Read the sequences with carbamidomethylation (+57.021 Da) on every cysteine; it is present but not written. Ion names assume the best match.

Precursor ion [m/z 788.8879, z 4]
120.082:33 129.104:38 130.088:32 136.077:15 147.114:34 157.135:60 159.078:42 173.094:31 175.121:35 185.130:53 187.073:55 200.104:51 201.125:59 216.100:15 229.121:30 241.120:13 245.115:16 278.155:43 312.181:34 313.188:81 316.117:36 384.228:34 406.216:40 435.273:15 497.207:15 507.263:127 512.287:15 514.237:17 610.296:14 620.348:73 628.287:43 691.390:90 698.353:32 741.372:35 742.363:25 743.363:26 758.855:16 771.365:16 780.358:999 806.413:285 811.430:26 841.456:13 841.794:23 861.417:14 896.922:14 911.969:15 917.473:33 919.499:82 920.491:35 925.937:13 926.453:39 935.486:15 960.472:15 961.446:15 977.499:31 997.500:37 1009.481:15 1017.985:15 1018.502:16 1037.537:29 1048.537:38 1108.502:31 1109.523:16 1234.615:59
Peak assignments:
  147.114 y1 +K
  278.155 y2 +M
  406.216 y3 +Q
  507.263 y4 +T
  620.348 y5 +L
  691.390 y6 +A
  806.413 y7 +D
  919.499 y8 +I
  1048.537 y9 +E
  1234.615 y11 +DA
  1018.502 y25³⁺
  960.472 b7
  129.104 y1-H2O
  130.088 y1-NH3
  316.117 DAE internal
Best hit: VNRWKEM[Oxidation]LDKCLTDLDAEIDALTQMK
ID confidence: strong
Theoretical neutral mass: 3151.5352 Da
Bond coverage: 12 of 25
From protein: Tektin-2 (TEKT2, Q9UIF3)
Residues: 71-96
Species: Homo sapiens
Observed mass: 3151.522 Da
Order taken from the database: N2-M7, L8-L15, D16-A17

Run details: Sample from Homo sapiens. MS2 fragmentation method: HCD.